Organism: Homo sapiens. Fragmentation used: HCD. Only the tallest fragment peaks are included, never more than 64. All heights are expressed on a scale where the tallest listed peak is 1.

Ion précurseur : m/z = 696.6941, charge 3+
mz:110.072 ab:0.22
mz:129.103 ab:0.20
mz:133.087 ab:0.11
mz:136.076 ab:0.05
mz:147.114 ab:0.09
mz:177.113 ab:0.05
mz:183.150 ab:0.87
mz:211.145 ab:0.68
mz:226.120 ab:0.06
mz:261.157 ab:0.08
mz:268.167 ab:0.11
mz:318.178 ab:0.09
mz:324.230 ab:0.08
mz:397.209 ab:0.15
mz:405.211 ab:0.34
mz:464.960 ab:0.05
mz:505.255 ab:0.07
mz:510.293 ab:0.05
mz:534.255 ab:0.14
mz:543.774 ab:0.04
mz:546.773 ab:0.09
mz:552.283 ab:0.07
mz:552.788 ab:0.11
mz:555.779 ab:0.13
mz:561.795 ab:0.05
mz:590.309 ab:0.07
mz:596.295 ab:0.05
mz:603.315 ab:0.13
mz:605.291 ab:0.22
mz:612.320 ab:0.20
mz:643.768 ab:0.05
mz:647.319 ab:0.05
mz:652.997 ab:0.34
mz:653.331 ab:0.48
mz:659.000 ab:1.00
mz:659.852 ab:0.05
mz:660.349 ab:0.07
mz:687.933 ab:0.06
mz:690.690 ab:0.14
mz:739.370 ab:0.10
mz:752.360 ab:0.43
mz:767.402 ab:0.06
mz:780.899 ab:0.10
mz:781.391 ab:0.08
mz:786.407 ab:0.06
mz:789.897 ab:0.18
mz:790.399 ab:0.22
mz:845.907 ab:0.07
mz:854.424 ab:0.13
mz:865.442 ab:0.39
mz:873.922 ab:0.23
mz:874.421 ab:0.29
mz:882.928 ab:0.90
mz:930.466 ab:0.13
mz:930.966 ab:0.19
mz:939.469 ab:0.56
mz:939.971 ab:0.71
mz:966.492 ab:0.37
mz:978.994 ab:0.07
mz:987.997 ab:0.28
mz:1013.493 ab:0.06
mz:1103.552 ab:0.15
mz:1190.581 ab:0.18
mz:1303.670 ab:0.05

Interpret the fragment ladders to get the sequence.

Neutral precursor mass: 2087.060 Da, from m/z 696.6941 at charge 3+.

y series, C-terminal end first, starting from the mass of water plus a proton (19.018):
y1 147.114: +128.096 = K
y2 261.157: +114.043 = N
y3 318.178: +57.021 = G
y4 405.211: +87.033 = S
y5 534.255: +129.044 = E
y6 605.291: +71.036 = A
y7 752.360: +147.069 = F
y8 865.442: +113.082 = L/I
y9 966.492: +101.050 = T
y10 1103.552: +137.060 = H
y11 1190.581: +87.029 = S
y12 1303.670: +113.089 = L/I
Delta (MH+ - last y): 784.40 = an unread stretch

b ladder, starting at 1.007 for a proton, read from the N-terminus:
b2 211.145: +210.138 = tentatively L/I + P, order unknown
b3 324.230: +113.085 = L/I
b(n) 510.293: +186.063 = tentatively W, or A + D, or E + G, order unknown

The complement of y 1303.670 lies 275.11 from b 510.293: tentatively F + Q, or K + M(+15.99), or M(+15.99) + Q, order unknown

Result: <210.138>L<186.063><275.11>LSHTLFAESGNK, incomplete where a mass is shown. Mass does not tell L from I, so L stands for either.

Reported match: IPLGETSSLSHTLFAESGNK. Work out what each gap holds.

IP accounts for the 210.138 gap (calc. 210.137).
GE accounts for the 186.063 gap (calc. 186.064).
TSS accounts for the 275.11 gap (calc. 275.112).
Peptide mass: 2087.053 Da (calculated).

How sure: very strong, 99%
Peak assignments: immonium H 110.072 | y1-H2O 129.103 | y1 147.114 | a2 183.150 | b2 211.145 | y2 261.157 | internal-PLG 268.167 | y3 318.178 | b3 324.230 | internal-PLGE 397.209 | y4 405.211 | b5 510.293 | y5 534.255 | y10++ 552.283 | b11-H2O++ 552.788 | b11++ 561.795 | b12-H2O++ 603.315 | y6 605.291 | b12++ 612.320 | y19+++ 659.000 | b13-H2O++ 659.852 | b13-H2O++ M+1 660.349 | p-H2O+++ 690.690 | y14++ 739.370 | y7 752.360 | b8-H2O 767.402 | y15++ 789.897 | y15++ M+1 790.399 | y16-NH3++ 845.907 | y16++ 854.424 | y8 865.442 | y17-H2O++ 873.922 | y17-NH3++ 874.421 | y17++ 882.928 | y18-H2O++ 930.466 | y18-H2O++ M+1 930.966 | y18++ 939.469 | y18++ M+1 939.971 | y9 966.492 | y19-H2O++ 978.994 | y19++ 987.997 | y10 1103.552 | y11 1190.581 | y12 1303.670